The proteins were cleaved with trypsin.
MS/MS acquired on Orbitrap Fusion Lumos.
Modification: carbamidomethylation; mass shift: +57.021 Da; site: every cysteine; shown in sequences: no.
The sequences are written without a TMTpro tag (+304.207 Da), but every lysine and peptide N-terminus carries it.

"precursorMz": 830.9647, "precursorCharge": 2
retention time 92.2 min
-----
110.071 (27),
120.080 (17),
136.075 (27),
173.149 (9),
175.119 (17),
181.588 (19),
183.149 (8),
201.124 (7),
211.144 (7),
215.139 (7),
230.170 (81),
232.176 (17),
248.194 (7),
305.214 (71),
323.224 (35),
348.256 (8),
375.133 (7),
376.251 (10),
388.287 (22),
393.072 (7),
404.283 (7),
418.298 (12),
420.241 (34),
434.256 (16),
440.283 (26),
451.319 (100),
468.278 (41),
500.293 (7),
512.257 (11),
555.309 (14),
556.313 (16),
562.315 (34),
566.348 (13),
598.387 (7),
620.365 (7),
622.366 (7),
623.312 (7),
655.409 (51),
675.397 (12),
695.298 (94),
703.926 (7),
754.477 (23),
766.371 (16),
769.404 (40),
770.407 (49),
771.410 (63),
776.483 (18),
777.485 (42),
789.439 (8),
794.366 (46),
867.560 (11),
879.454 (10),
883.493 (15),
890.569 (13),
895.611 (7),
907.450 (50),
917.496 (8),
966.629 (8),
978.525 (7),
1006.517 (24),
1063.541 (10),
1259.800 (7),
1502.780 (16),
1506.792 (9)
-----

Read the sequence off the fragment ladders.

The 2+ precursor ion, m/z 830.9647, has neutral mass 1659.915 Da.

Series: y; read from: C-terminus; start: water plus a proton (19.018):
y1 451.319: +432.301 = K(+304.21)
y2 598.387: +147.068 = F
y3 655.409: +57.022 = G
y4 754.477: +99.068 = V
y5 867.560: +113.083 = L/I
y6 966.629: +99.069 = V
Final y -> MH+: 694.29 = a gap that this step does not resolve

b ladder from the N-terminus, baseline proton = 1.007:
b1 420.241: +419.234 = D with the terminal +304.21
b3 695.298: +275.057 = a gap that may be C(+57.02) + D (this step gives no order)
b4 794.366: +99.068 = V
b5 907.450: +113.084 = L/I
b6 1006.517: +99.067 = V
b7 1063.541: +57.024 = G
Last b -> MH+ - H2O (whole peptide): 579.37 = a gap that may be F + K(+304.21) (this step gives no order)

Partial sequence: D[275.057]VLVGFK. L = Leu or Ile.

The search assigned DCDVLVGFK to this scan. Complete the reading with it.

The gap of 275.057 is C(cam)D, calculated 275.058.
Its calculated mass is 1659.915 Da, and the precursor gives 1659.915.

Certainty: firm, 99%
Ion assignments:
120.08  Imm-F
305.21  cleaved tag
375.13  int. CDV
420.24  b1
451.32  y1
598.39  y2
655.41  y3
695.30  b3
754.48  y4
766.37  a4
794.37  b4
867.56  y5
879.45  a5
907.45  b5
966.63  y6
978.53  a6
1006.52  b6
1063.54  b7